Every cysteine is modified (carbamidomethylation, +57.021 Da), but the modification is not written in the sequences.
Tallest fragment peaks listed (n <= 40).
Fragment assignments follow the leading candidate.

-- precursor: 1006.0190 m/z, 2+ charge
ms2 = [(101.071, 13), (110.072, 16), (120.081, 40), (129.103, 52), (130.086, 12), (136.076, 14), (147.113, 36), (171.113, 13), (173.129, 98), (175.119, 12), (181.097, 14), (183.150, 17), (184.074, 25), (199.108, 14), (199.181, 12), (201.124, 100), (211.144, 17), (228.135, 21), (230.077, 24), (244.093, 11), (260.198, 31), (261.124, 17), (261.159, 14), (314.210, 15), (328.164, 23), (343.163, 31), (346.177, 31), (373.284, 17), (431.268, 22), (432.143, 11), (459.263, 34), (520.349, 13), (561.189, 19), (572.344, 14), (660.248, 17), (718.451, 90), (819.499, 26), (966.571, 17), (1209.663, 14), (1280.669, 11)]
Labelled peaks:
* 147.113 = y1
* 260.198 = y2
* 373.284 = y3
* 520.349 = y4
* 718.451 = y6
* 819.499 = y7
* 966.571 = y8
* 1209.663 = y10
* 201.124 = b2
* 314.210 = b3
* 129.103 = y1-H2O
* 130.086 = y1-NH3
* 173.129 = a2
* 171.113 = int. TP-CO
* 181.097 = int. TP-H2O
* 199.108 = int. TP
* 228.135 = int. LN
* 230.077 = int. ND
* 244.093 = int. DQ
* 261.159 = int. FI
* 328.164 = int. FTP-H2O
* 343.163 = int. LND
* 346.177 = int. FTP
* 459.263 = int. PTFI
* 572.344 = int. PTFIL
* 101.071 = immonium Q
* 120.081 = immonium F
Putative peptide: SLLNDSTADQFTPTFILK
Estimated confidence: secure
PTMs: none; Theoretical neutral mass: 2010.0310 Da; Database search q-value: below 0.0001; Protein: U3 small nucleolar RNA-associated protein 22 (NCU09437, Q7S1X8); Species: Neurospora crassa; Measured neutral mass: 2010.023 Da; Stretches of unproven order: S1-L2, N4-A8, D9-Q10, P13-T14

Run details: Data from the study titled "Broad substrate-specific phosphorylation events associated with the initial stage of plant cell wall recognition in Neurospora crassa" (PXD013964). This sample is of Neurospora crassa origin. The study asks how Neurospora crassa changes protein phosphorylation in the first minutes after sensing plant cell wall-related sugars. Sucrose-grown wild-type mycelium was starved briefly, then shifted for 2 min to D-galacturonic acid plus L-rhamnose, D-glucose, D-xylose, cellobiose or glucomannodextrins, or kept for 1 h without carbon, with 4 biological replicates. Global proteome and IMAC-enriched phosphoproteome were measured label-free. The protease here was trypsin. Analysis was carried out on Q Exactive.